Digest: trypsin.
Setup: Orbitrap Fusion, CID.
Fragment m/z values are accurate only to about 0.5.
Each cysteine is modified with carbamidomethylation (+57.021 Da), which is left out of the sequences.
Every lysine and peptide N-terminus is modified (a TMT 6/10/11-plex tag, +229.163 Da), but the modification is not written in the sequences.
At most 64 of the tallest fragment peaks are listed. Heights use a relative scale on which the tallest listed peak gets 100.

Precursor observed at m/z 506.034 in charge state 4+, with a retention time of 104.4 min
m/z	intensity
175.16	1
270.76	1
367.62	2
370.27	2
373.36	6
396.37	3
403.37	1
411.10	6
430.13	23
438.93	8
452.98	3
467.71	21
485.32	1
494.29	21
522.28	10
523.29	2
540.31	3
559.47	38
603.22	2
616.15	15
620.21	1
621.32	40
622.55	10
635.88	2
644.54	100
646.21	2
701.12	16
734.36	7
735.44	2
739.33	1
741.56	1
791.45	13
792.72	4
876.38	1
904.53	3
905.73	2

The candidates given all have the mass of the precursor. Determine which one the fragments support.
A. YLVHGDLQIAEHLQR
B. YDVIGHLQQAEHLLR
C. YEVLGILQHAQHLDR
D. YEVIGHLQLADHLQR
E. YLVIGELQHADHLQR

C = YEVLGILQHAQHLDR.

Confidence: secure, 99%
Identified fragments: 644.54 (y11(2+)) | 621.32 (b3) | 559.47 (y9(2+)) | 467.71 (y12(3+)) | 494.29 (a2) | 701.12 (y12(2+)) | 616.15 (y10(2+)) | 791.45 (b5) | 522.28 (b2) | 438.93 (y7(2+)) | 734.36 (b4) | 373.36 (y9(3+)) | 411.10 (y10(3+)) | 904.53 (b6) | 396.37 (b5(2+)) | 540.31 (y4) | 735.44 (b4 13C) | 175.16 (y1)